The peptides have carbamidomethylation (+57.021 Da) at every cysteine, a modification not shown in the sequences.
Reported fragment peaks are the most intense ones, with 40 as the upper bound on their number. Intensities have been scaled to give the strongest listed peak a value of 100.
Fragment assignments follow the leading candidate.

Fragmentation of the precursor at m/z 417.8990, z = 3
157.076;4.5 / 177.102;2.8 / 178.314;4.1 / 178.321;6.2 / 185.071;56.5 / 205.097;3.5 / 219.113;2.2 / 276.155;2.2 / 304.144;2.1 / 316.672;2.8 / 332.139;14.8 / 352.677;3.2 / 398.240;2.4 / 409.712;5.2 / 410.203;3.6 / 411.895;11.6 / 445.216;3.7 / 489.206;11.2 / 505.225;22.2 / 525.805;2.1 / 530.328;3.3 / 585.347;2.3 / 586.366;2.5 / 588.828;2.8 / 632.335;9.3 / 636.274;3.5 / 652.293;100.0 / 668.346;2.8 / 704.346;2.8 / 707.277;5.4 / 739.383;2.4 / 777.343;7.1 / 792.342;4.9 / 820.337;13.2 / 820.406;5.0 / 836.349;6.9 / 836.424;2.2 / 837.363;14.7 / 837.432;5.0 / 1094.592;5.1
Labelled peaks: 530.328 (y4), 398.240 (y7^2+ +PPA), 585.347 (z5), 668.346 (c6), 739.383 (c7 +A), 1094.592 (c10 +LIE), 704.346 (b7-H2O), 352.677 (b7-H2O^2+), 409.712 (b8-NH3^2+), 411.895 (p-H2O^3+)
Proposed peptide: EGNRPPALIER
Posterior probability: 0.90
PTMs: none; Formula: C53H90N18O17; Calculated mass: 1250.6731 Da; Error: +1.6 ppm; Intensity explained: 11%; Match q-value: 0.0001; Order not fixed by the main ion series: E1-R4, L8-E10

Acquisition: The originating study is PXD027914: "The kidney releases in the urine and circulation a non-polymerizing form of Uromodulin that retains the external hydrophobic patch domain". Recorded for this sample: organism: Homo sapiens; method: Orbitrap Fusion Lumos, trypsin digest, EThcD. Proteolysis was carried out with trypsin. Method used for fragmentation: EThcD.